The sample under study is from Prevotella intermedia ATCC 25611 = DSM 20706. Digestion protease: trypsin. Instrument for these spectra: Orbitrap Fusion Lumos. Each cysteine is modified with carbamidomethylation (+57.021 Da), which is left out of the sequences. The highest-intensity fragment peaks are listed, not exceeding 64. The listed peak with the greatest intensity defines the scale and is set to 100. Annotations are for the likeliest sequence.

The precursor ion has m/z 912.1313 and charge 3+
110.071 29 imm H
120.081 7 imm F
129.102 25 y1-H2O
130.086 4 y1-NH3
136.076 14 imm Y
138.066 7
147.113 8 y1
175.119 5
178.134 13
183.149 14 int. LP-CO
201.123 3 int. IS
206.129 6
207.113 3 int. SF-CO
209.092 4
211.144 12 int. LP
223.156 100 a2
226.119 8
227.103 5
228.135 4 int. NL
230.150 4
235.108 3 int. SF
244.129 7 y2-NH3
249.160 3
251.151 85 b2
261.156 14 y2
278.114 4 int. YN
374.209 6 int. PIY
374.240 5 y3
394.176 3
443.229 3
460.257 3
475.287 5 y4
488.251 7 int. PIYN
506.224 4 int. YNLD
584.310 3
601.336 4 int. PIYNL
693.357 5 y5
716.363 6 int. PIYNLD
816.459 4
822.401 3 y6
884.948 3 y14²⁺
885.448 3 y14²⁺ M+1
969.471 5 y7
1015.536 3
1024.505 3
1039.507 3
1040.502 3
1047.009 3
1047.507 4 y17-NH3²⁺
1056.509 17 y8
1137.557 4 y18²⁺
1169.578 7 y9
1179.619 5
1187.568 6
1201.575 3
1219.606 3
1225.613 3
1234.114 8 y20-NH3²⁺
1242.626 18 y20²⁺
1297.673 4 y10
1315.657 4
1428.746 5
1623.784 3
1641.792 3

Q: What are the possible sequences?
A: HLPIYNLDKNNDKISFEW(+31.99)TINK [very likely]

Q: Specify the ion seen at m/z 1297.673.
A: m/z 1297.673 is labelled y10, which refers to the last 10 residues (KISFEWTINK), charge 1+.

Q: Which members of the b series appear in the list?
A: b2.